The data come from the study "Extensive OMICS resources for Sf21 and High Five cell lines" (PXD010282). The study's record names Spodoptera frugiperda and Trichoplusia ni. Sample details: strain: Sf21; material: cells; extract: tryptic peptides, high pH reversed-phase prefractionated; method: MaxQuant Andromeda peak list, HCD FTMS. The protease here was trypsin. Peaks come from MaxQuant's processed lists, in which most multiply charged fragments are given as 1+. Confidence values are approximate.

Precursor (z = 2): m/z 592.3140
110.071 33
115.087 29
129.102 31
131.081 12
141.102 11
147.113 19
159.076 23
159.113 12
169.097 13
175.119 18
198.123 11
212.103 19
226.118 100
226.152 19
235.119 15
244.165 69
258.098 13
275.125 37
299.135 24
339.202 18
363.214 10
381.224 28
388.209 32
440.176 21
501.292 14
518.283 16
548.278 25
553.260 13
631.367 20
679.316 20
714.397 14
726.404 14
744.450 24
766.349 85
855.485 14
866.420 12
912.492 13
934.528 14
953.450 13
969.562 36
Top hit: (fo)-GEPQIIHHPK
Reliability: good
Calculated monoisotopic mass: 1182.6146 Da; Intensity explained: 45%; Cleavages seen: 7 of 9; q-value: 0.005; Stretches of unproven order: G1-E2, P3-Q4
Labelled peaks: y1 147.11, y2 244.17, y3 381.22, y4 518.28, y5 631.37, y6 744.45, y8 969.56, b4 440.18, b5 553.26, y1-H2O 129.10, y2-H2O 226.15, y3-H2O 363.21, y7-NH3 855.49, int. PQI 339.20, int. IHH 388.21, int. IIHH 501.29, int. PQIIHH 726.40, immonium H 110.07